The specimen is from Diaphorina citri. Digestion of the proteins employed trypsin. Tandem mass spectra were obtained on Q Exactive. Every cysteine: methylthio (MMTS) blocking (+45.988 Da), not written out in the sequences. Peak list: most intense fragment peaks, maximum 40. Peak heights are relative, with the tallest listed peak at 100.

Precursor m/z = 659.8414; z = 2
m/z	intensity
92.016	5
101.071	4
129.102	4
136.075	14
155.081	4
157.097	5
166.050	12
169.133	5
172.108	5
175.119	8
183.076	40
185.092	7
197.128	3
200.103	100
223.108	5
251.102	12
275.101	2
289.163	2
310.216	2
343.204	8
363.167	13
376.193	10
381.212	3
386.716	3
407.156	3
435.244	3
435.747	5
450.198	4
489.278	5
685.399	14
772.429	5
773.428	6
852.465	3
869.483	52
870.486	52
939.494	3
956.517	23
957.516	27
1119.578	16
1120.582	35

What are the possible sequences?
AQYSPSPVISNR - firm

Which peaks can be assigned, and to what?
200.103 = b2; 870.486 = y8 M+1; 869.483 = y8; 183.076 = b2-NH3; 957.516 = y9 M+1; 956.517 = y9; 1119.578 = y10; 136.075 = imm. Y; 685.399 = y6; 363.167 = b3; 251.102 = internal YS; 376.193 = y3; 343.204 = y6^2; 175.119 = y1; 185.092 = internal SP; 489.278 = y4; 223.108 = internal YS-CO; 157.097 = internal SP-CO; 772.429 = y7; 172.108 = a2; 169.133 = internal PV-CO; 450.198 = b4; 101.071 = imm. Q; 435.244 = y8^2; 197.128 = internal PV; 381.212 = internal PSPV; 939.494 = y9-NH3; 386.716 = y7^2; 289.163 = y2

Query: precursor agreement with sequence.
By calculation the m/z is 659.8411, which means an error of +0.4 ppm.

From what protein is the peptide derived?
Protein lingerer-like (LOC103519259, A0A1S3DJZ2), residues 49 to 60.